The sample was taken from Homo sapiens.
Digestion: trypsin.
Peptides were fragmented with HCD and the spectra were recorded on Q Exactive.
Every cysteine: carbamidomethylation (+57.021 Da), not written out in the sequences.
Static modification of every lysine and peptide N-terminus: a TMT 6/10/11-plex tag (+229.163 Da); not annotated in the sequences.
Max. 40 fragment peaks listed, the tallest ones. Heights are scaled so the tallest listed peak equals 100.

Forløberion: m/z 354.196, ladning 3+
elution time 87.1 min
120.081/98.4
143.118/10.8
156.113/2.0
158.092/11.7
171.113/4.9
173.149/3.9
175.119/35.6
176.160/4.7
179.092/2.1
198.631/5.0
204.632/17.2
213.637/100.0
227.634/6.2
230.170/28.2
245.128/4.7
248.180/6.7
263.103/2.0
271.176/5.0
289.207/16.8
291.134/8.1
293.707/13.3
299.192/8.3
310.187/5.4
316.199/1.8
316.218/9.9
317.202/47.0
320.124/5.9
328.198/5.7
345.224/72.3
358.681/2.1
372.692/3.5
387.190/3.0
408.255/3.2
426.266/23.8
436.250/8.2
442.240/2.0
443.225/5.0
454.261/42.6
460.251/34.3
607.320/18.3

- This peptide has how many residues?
  Number of residues: 7.

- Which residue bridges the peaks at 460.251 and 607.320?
  A gap of 147.069 fits phenylalanine (F), residue mass 147.068.

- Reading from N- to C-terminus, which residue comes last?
  Arginine, written R.

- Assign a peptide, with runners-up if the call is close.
  SHFDGIR (high)

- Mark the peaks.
  120.08 F immonium | 143.12 internal GI-CO | 158.09 y1-NH3 | 171.11 internal GI | 175.12 y1 | 227.63 b2++ | 230.17 intact tag | 263.10 internal FD | 271.18 y2-NH3 | 289.21 a1 | 317.20 b1 | 320.12 internal FDG | 328.20 y3-NH3 | 345.22 y3 | 358.68 b4++ | 372.69 y6++ | 387.19 b5++ | 426.27 a2 | 436.25 b2-H2O | 442.24 y4-H2O | 443.23 y4-NH3 | 454.26 b2 | 460.25 y4 | 607.32 y5

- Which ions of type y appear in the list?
  y1, y3, y4, y5 and y6.